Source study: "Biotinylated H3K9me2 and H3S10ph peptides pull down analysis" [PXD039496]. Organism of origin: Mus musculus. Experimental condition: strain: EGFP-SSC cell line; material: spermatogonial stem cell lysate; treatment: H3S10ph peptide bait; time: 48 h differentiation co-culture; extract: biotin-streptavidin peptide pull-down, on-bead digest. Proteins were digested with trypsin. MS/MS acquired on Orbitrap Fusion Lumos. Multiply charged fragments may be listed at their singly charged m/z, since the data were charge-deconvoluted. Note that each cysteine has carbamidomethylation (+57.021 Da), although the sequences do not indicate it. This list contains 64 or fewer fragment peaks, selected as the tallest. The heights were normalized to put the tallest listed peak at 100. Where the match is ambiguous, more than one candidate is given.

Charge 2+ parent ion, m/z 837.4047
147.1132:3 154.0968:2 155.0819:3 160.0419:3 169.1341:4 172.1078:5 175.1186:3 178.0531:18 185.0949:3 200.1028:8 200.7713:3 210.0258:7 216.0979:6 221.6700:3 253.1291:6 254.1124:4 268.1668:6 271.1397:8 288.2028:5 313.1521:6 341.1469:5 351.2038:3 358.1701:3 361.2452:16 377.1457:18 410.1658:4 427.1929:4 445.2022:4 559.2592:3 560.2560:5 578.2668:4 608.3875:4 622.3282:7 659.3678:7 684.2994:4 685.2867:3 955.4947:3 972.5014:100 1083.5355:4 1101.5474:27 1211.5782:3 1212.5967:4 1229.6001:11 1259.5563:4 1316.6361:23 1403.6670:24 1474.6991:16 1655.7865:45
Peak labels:
- 972.5014: y(8)
- 1101.5474: y(9)
- 1403.6670: y(12)
- 1316.6361: y(11)
- 1474.6991: y(13)
- 1229.6001: y(10)
- 200.1028: b(2)
- 271.1397: b(3)
- 659.3678: y(5)
- 216.0979: SQ internal
- 253.1291: b(3)-H2O
- 288.2028: y(2)
- 172.1078: a(2)
- 341.1469: b(4)-NH3
- 684.2994: b(7)-H2O
- 427.1929: b(5)-H2O
- 1083.5355: y(9)-H2O
- 254.1124: b(3)-NH3
- 445.2022: b(5)
- 175.1186: y(1)
- 1211.5782: y(10)-H2O
- 685.2867: b(7)-NH3
- 358.1701: b(4)
Best candidate: QAASSQEPSELEELR, 99%
Modified residues: none; Error: +2.7 ppm; Cleavages seen: 9 of 14; From protein: Nuclear mitotic apparatus protein 1 (Numa1, E9Q7G0); Location: 266-280; Taxon: Mus musculus; Measured neutral mass: 1672.795 Da; Residues the ladder does not order: Q1-A2, P8-E10, L11-E13